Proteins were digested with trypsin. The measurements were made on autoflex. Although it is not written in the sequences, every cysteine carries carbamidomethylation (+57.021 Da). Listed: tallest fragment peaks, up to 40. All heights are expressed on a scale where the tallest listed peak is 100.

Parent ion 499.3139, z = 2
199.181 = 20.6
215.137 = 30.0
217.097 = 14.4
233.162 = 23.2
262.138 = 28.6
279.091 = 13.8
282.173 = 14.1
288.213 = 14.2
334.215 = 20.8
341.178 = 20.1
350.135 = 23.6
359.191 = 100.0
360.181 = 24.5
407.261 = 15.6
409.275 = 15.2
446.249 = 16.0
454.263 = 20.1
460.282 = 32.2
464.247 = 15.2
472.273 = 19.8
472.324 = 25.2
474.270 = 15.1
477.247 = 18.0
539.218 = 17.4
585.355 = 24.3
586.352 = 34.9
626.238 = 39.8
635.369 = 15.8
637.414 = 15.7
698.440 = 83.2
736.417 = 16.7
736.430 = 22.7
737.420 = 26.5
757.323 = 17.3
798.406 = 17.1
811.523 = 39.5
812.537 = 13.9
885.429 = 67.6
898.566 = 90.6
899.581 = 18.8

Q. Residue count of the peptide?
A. 9 amino acid residues.

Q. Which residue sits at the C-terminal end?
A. Lysine (K)

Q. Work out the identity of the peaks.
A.
262.138,y2 +DK
359.191,y3 +P
472.273,y4 +L
585.355,y5 +L
698.440,y6 +L
811.523,y7 +L
341.178,y3-H2O
454.263,y4-H2O

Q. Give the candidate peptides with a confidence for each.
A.
- VSLLLLPDK	secure, 99%

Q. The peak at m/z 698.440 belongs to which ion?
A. The peak at m/z 698.440 comes from y6, that is, the last 6 residues (LLLPDK), charge 1+.

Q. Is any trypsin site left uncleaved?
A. No site was missed.